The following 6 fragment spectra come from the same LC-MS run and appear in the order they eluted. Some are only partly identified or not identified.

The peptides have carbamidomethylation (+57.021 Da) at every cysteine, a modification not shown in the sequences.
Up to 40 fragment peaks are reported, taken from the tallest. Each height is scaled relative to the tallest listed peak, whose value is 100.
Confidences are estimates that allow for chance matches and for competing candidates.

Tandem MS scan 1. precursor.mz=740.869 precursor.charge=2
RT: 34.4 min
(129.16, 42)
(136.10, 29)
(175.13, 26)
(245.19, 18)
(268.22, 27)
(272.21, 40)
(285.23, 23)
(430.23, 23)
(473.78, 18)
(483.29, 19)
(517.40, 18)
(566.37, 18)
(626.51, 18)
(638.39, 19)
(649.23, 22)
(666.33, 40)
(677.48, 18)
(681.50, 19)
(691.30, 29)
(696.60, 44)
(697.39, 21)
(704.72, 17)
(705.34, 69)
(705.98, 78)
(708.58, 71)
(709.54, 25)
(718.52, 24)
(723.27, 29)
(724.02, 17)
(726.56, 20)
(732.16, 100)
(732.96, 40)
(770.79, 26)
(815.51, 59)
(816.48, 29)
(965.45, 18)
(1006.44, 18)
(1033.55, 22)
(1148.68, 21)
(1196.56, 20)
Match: QRYSMPGTLNSRA
Reliability: 99%
Matched intensity: 44% | Protein: PDZ and LIM domain protein 2 (Pdlim2, Q8R1G6) | Location: 337-349 | Taxon: Mus musculus | Residues whose order the peaks leave open: Q1-R2, G7-N10, S11-R12
Peak annotations:
- y7, 718.52
- y8 +P, 815.51
- y9(2+) +M, 473.78
- y10 +S, 1033.55
- y11 +Y, 1196.56
- b2 +QR, 285.23
- b5 +YSM, 666.33
- b10, 1148.68
- b12(2+) +SR, 696.60
- b2-17, 268.22
- b5-17, 649.23
- a5, 638.39
- b3-18 or y4-17, 430.23
- b4-18 or y10(2+), 517.40
- precursor-18(2+), 732.16
- Imm-Y, 136.10
- y8 iso1, 816.48

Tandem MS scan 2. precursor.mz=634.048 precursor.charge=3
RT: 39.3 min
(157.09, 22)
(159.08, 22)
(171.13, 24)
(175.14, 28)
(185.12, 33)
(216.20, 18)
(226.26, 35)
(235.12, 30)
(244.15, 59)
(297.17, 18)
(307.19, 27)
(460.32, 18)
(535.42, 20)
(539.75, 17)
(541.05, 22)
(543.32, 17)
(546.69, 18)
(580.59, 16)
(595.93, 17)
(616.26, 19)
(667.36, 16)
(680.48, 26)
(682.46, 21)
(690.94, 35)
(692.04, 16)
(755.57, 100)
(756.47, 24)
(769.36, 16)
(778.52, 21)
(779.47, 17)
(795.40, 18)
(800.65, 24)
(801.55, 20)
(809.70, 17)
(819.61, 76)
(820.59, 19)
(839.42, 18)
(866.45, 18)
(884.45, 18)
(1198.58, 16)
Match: SPVPAKQATLEPKPIVPK
Reliability: 90%
Matched intensity: 25% | Protein: Junctophilin-2 (Jph2, Q9ET78) | Location: 613-630 | Taxon: Mus musculus | Residues whose order the peaks leave open: S1-P2, P4-K6, Q7-E11, P12-V16, P17-K18
Peak annotations:
- y2 +PK, 244.15
- y7, 778.52
- y15(3+), 539.75
- b2 +SP, 185.12
- b6, 580.59
- y2-18, 226.26
- y5-18, 535.42
- a2, 157.09
- a7, 680.48

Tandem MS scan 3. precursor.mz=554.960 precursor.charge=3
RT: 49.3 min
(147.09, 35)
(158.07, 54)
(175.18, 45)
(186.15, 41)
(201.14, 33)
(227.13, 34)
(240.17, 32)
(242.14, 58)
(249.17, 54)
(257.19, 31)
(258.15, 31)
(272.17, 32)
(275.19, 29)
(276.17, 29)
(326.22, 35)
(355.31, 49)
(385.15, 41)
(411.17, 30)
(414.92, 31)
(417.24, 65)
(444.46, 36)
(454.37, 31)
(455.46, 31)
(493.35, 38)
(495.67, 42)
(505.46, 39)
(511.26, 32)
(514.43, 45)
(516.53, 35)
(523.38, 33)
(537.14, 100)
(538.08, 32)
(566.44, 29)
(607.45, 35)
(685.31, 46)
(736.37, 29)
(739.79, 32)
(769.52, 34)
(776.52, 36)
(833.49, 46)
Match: NALGCENKGFALLQK
Reliability: 90%
Matched intensity: 19% | Protein: G patch domain-containing protein 11 (Gpatch11, Q3UFS4) | Location: 65-79 | Taxon: Mus musculus | Residues whose order the peaks leave open: N1-A2, L3-K8, G9-L13
Peak annotations:
- y1 +K, 147.09
- y2 +Q, 275.19
- y7, 776.52
- y13(2+), 739.79
- b2 +NA, 186.15
- b8(2+), 444.46
- y2-18, 257.19
- a2, 158.07

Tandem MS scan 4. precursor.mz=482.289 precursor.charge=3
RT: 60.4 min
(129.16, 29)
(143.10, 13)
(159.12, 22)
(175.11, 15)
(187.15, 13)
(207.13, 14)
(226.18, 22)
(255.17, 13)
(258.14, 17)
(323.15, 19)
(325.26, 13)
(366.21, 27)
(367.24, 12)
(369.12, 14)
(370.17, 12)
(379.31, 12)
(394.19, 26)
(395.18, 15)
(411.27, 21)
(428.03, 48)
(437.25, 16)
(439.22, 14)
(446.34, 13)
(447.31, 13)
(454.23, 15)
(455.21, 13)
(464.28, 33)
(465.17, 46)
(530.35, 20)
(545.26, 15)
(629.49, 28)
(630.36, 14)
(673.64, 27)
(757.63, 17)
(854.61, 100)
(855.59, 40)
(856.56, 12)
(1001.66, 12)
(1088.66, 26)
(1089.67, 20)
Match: VSGISFPKVELLR
Reliability: 99%
Matched intensity: 52% | Protein: Threonine--tRNA ligase, mitochondrial (Tars2, Q3UQ84) | Location: 281-293 | Taxon: Mus musculus | Residues whose order the peaks leave open: G3-I4, E10-L12
Peak annotations:
- y1 +R, 175.11
- y4 +ELL, 530.35
- y5 +V, 629.49
- y6 +K, 757.63
- y6(2+), 379.31
- y7 +P, 854.61
- y7(2+), 428.03
- y8 +F, 1001.66
- y9 +S, 1088.66
- y9(2+), 545.26
- y12(2+) +SGI, 673.64
- b2 +VS, 187.15
- b3-18, 226.18
- a2, 159.12
- y5 iso1, 630.36
- y7 iso1, 855.59
- y9 iso1, 1089.67

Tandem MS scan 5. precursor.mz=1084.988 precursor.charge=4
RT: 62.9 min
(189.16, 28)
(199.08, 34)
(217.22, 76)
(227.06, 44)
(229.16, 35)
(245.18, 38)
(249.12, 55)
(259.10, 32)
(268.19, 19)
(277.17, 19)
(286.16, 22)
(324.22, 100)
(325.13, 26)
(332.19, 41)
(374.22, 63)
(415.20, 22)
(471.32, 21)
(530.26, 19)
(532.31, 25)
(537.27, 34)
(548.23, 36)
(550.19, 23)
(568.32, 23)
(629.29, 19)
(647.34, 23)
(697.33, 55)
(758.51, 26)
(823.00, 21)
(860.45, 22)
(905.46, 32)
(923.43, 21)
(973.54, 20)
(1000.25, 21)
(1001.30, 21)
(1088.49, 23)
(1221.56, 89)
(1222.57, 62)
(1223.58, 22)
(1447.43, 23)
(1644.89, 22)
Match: DTSEDVEELVEPVAAHGPKIEEEEQEPEPPEPFEYIDD
Reliability: 60%
Peak annotations:
- y2 +DD, 249.12
- y10, 1221.56
- b2 +DT, 217.22
- b5 +SED, 548.23
- b6 +V, 647.34
- b6(2+), 324.22
- b8 +EE, 905.46
- b2-18, 199.08
- b3-18, 286.16
- b4-18, 415.20
- b5-18, 530.26
- b6-18, 629.29
- a2, 189.16
- y10 iso1, 1222.57

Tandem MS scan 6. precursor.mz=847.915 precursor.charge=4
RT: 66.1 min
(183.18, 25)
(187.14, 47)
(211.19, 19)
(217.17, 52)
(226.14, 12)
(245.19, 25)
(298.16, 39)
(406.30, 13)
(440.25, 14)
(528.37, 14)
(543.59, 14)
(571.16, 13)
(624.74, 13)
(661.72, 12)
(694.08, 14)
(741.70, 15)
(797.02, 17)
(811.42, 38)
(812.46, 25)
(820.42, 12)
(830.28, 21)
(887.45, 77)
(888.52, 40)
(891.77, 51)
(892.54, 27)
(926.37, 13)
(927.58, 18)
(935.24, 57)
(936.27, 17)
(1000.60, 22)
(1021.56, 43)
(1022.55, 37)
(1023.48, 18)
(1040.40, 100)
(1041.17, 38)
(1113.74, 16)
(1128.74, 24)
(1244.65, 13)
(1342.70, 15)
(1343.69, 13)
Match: AAPQAGSGSVCGETASVPGLPTEGSVPLPADFFSK
Reliability: 60%
Peak annotations:
- y4, 528.37
- y7 +PAD, 811.42
- y7(2+), 406.30
- y9 +PL, 1021.56
- y7 iso1, 812.46

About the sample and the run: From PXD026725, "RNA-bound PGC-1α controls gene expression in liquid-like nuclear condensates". Organism of origin: Mus musculus. Digestion protease: trypsin. Low-resolution MS/MS; allow 0.5 m/z on fragment masses.